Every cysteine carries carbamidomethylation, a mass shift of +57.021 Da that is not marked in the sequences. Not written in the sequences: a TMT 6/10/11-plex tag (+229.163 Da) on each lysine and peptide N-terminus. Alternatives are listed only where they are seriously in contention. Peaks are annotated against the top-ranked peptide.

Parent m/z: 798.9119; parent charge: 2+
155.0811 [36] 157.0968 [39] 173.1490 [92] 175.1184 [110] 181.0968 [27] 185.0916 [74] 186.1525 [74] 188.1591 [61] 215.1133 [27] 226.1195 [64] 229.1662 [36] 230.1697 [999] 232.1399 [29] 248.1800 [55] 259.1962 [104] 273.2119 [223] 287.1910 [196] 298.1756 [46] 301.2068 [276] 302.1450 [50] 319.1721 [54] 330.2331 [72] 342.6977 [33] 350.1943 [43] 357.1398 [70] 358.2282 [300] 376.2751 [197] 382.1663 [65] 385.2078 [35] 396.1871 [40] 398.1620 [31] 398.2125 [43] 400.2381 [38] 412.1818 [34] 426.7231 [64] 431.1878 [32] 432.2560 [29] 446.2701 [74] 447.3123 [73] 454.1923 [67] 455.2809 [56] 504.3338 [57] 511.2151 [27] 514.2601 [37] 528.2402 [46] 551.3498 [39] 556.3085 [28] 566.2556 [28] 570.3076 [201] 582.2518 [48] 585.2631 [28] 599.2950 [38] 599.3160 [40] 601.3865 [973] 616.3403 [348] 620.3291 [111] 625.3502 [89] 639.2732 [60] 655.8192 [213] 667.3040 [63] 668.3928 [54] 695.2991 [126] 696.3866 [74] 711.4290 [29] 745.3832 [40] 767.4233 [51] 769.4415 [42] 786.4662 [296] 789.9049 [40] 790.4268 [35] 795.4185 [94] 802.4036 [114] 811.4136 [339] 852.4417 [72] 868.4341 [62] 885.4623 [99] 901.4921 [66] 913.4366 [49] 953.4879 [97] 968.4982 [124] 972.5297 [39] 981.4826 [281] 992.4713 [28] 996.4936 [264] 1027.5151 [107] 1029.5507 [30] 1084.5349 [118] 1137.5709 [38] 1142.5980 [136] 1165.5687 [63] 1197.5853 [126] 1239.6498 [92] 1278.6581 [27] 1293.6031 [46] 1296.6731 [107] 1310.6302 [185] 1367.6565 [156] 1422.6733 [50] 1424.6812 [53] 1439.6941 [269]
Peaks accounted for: 175.1184 y1; 215.1133 y2-NH3; 230.1697 intact tag; 232.1399 y2; 259.1962 a1; 287.1910 b1; 298.1756 int P[+15.9949]AL; 302.1450 y3-NH3; 319.1721 y3; 385.2078 int P[+15.9949]ALS; 396.1871 int P[+15.9949]GPQ; 400.2381 b2; 412.1818 int PQGE; 432.2560 y4; 514.2601 y10++; 566.2556 int P[+15.9949]P[+15.9949]GPQG; 570.3076 b4; 582.2518 int P[+15.9949]GPQGE; 599.2950 y12++; 599.3160 y6-NH3; 616.3403 y6; 655.8192 y13++; 745.3832 y7; 767.4233 a6; 789.9049 parent-H2O++; 795.4185 b6; 802.4036 y8; 852.4417 b7; 913.4366 y9-NH3; 953.4879 a8; 981.4826 b8; 1027.5151 y10; 1084.5349 y11; 1137.5709 a10; 1165.5687 b10; 1197.5853 y12; 1278.6581 b11; 1293.6031 y13-NH3; 1310.6302 y13
Assignment: GP[+15.9949]P[+15.9949]GPQGEP[+15.9949]ALSGR
Chance of being right: 75%

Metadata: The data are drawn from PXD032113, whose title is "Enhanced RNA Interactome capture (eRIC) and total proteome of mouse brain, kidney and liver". Source organism: Mus musculus. Recorded for this sample: strain: C57BL/6J; genotype: wild type. Digestion was done with trypsin. Source instrument: Orbitrap Fusion Lumos.